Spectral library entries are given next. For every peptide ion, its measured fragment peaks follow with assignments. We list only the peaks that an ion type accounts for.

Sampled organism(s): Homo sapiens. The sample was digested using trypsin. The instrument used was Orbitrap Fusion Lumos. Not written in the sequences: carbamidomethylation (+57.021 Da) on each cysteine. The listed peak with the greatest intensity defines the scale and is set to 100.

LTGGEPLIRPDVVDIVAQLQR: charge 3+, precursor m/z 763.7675
159.076 3 internal-TG
175.118 10 y1
187.071 5 internal-GE
187.143 35 a2
197.127 10 b2-H2O
211.144 4 internal-PL
215.138 18 b2
216.097 8 internal-TGG
244.091 7 internal-GGE
254.149 6 b3-H2O
286.150 4 y2-NH3
303.177 4 y2
329.182 3 b4
345.139 12 internal-TGGE
416.263 5 y3
440.213 5 b5-H2O
458.225 8 b5
480.326 4 internal-PLIR
544.320 6 y4
615.356 23 y5
692.412 8 internal-PLIRPD
714.426 22 y6
731.898 4 b14++
754.930 5 y13++
755.431 6 y13++ isotope
827.508 23 y7
868.022 3 y15++
868.517 5 y15++ isotope
908.032 3 y16-NH3++
908.525 5 y16-NH3++ isotope
916.539 100 y16++
942.535 14 y8
981.053 4 y17++
1009.565 11 y18++
1010.074 15 y18++ isotope
1029.581 4 y19-NH3++
1038.080 96 y19++
1088.603 35 y20++
1140.675 13 y10
1352.745 15 y12
1462.795 5 b14
1491.819 3 y13-NH3
Reliability: 0.99